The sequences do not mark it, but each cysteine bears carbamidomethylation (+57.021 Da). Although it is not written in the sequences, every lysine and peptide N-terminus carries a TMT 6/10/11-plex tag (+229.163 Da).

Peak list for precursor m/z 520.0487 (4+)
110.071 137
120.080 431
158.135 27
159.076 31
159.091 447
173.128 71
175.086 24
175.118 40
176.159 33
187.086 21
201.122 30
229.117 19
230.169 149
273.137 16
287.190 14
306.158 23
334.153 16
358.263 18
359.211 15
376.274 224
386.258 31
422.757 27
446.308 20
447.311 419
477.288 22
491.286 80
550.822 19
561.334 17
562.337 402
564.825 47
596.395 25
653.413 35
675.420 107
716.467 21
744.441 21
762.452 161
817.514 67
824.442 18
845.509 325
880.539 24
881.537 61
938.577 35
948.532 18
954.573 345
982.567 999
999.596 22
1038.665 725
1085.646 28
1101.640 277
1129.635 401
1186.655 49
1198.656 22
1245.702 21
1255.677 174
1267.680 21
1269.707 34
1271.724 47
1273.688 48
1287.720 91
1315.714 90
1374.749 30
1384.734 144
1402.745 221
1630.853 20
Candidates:
  EKEHFWSLDAK - very high
PTMs: only the fixed ones; Molecular formula: C88[13C]12H152N19[15N]3O25; Precursor mass error: +2.1 ppm; Share of listed intensity explained: 76%; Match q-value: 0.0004; From protein: C2 domain-containing protein (NEMVEDRAFT_v1g98802, A7RZG6); Position in protein: 1676-1686; Species: Nematostella vectensis; Observed mass: 2076.166 Da
Annotated peaks: 376.274 -> y1 +K | 447.311 -> y2 +A | 562.337 -> y3 +D | 675.420 -> y4 +L | 762.452 -> y5 +S | 948.532 -> y6 +W | 359.211 -> b1 +E | 716.467 -> b2 +K | 845.509 -> b3 +E | 982.567 -> b4 +H | 1129.635 -> b5 +F | 1315.714 -> b6 +W | 1402.745 -> b7 +S | 1630.853 -> b9 +LD | 358.263 -> y1-H2O | 744.441 -> y5-H2O | 1384.734 -> b7-H2O | 817.514 -> a3 | 954.573 -> a4 | 1101.640 -> a5 | 1287.720 -> a6 | 1374.749 -> a7 | 173.128 -> internal-SL-CO | 201.122 -> internal-SL | 229.117 -> internal-LD | 306.158 -> internal-FW-CO | 334.153 -> internal-FW | 110.071 -> imm H | 120.080 -> imm F | 159.091 -> imm W | 230.169 -> tag ion

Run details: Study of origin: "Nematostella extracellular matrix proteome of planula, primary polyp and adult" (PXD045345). Origin (species): Nematostella vectensis. Conditions of this sample: material: decellularized mesoglea (extracellular matrix). For digestion, trypsin was used. The instrument was Q Exactive.